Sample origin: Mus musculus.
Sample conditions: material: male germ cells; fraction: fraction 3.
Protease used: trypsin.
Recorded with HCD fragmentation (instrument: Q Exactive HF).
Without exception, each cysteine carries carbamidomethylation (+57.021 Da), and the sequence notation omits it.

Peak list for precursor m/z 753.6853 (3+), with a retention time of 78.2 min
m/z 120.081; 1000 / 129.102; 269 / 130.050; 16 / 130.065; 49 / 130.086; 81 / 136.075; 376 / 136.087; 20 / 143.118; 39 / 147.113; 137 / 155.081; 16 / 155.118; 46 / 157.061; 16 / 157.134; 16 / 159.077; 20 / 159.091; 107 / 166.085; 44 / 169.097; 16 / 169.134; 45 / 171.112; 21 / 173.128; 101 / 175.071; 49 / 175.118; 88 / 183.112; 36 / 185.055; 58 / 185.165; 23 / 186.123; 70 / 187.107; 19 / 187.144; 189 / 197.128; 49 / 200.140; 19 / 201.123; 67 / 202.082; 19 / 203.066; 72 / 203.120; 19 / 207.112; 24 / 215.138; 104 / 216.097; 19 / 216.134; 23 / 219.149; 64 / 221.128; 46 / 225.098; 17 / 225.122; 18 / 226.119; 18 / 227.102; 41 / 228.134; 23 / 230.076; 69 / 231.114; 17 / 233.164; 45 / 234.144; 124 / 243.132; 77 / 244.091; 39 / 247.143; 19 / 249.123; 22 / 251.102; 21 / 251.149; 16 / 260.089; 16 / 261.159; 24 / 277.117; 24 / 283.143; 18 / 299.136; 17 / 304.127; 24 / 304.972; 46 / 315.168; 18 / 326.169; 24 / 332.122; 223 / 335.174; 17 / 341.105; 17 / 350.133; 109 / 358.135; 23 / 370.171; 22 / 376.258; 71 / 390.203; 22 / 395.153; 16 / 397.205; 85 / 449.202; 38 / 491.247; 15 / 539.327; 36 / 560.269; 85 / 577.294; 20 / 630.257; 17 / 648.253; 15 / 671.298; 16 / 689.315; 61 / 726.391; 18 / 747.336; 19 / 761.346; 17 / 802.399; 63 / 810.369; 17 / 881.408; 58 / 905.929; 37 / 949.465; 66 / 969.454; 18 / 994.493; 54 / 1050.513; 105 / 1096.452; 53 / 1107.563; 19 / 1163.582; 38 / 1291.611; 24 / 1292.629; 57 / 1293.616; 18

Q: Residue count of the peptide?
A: Residue count: 19.

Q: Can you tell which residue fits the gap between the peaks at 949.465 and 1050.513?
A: Peak-to-peak difference 101.048; matches threonine (T), residue mass 101.048.

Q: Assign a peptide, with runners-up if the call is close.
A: DSFVMSDGKEITFLEYYSK (99%)

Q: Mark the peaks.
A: 147.113 is y1 +K, 234.144 is y2 +S, 397.205 is y3 +Y, 560.269 is y4 +Y, 689.315 is y5 +E, 802.399 is y6 +L, 949.465 is y7 +F, 1050.513 is y8 +T, 1163.582 is y9 +I, 1292.629 is y10 +E, 905.929 is y15^2, 203.066 is b2 +DS, 350.133 is b3 +F, 449.202 is b4 +V, 1096.452 is b10, 129.102 is y1-18, 130.086 is y1-17, 216.134 is y2-18, 671.298 is y5-18, 185.055 is b2-18, 332.122 is b3-18, 175.071 is a2, 186.123 is internal GK, 187.144 is internal IT-28, 197.128 is internal IT-18, 203.120 is internal VM-28, 215.138 is internal IT, 219.149 is internal FV-28, 221.128 is internal TF-28, 225.122 is internal EI-18, 231.114 is internal VM, 233.164 is internal FL-28, 243.132 is internal EI, 247.143 is internal FV, 249.123 is internal TF, 251.102 is internal YS, 260.089 is internal SDG, 261.159 is internal FL, 315.168 is internal GKE, 390.203 is internal FLE, 491.247 is internal EITF, 120.081 is immonium F, 136.075 is immonium Y

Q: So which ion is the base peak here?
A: The peak at m/z 120.081 comes from immonium F, that is, the immonium ion of phenylalanine.

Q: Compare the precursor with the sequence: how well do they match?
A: The computed m/z is 753.6890; the error is therefore -5.0 ppm.